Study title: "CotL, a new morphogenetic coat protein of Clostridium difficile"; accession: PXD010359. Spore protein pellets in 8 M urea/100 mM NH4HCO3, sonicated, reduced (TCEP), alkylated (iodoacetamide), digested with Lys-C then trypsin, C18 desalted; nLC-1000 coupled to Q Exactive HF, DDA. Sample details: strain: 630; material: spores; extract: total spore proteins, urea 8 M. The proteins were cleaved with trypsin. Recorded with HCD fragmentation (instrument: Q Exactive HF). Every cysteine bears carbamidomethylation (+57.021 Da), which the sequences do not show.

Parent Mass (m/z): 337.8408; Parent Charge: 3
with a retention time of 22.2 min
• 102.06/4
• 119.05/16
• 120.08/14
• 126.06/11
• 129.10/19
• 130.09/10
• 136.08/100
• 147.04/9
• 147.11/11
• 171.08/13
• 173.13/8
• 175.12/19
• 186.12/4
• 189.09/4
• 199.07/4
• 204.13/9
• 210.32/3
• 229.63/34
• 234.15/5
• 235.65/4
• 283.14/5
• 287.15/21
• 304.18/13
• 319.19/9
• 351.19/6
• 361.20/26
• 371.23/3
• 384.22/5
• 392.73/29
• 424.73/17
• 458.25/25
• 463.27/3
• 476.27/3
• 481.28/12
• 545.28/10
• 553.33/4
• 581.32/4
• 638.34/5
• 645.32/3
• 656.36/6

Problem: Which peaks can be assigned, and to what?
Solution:
120.08: imm F
129.10: y1-H2O
130.09: y1-NH3
136.08: imm Y
147.11: y1
186.12: y2-H2O
204.13: y2
283.14: a2
319.19: y6-CH4SO²⁺
351.19: y6²⁺
384.22: y4-CH4SO
392.73: y7-CH4SO²⁺
424.73: y7²⁺
481.28: y5-CH4SO
545.28: y5

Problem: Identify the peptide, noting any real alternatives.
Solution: YFRPPM(ox)GK (confidence 0.99)

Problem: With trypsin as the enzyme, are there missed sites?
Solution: No missed sites.